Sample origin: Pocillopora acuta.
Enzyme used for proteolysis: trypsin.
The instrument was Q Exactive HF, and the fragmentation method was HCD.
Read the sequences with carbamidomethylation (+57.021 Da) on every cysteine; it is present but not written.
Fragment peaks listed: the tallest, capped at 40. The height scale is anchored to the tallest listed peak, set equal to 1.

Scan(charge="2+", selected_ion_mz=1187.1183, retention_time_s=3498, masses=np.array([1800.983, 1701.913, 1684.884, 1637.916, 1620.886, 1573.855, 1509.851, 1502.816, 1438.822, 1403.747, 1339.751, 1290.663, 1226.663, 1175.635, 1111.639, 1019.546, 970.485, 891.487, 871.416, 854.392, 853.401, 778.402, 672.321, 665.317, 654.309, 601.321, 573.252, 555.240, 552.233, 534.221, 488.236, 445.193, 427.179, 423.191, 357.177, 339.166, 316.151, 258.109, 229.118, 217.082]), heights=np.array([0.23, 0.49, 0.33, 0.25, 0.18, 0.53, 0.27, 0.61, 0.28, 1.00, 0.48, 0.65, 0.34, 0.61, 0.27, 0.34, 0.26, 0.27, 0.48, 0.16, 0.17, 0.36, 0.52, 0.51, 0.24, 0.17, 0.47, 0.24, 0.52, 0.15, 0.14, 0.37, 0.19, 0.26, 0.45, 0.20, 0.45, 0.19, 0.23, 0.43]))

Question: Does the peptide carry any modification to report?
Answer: Yes (oxidation on M19).

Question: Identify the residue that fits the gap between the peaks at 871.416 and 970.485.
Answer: Gap: 99.069 | Match: valine (V) | Residue mass: 99.068

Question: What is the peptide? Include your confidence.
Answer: SEVEQVQAVIDGVQLLIEM[Oxidation]EK
How sure: very high, 99%

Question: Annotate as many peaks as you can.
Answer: {"y3": 423.191, "y4": 552.233, "y5": 665.317, "y6": 778.402, "y7": 891.487, "y8": 1019.546, "y10": 1175.635, "y11": 1290.663, "y12": 1403.747, "y13": 1502.816, "y14": 1573.855, "y15": 1701.913, "y16": 1800.983, "b2": 217.082, "b3": 316.151, "b4": 445.193, "b5": 573.252, "b6": 672.321, "b8": 871.416, "b9": 970.485, "y4-CH4SO": 488.236, "y4-H2O": 534.221, "y5-CH4SO": 601.321, "y10-CH4SO": 1111.639, "y11-CH4SO": 1226.663, "y12-CH4SO": 1339.751, "y13-CH4SO": 1438.822, "y14-CH4SO": 1509.851, "y15-CH4SO": 1637.916, "y15-NH3": 1684.884, "b4-H2O": 427.179, "b5-H2O": 555.240, "b6-H2O": 654.309, "b8-H2O": 853.401, "b8-NH3": 854.392, "internal EV": 229.118, "internal EQ": 258.109, "internal VEQ-H2O": 339.166, "internal VEQ": 357.177}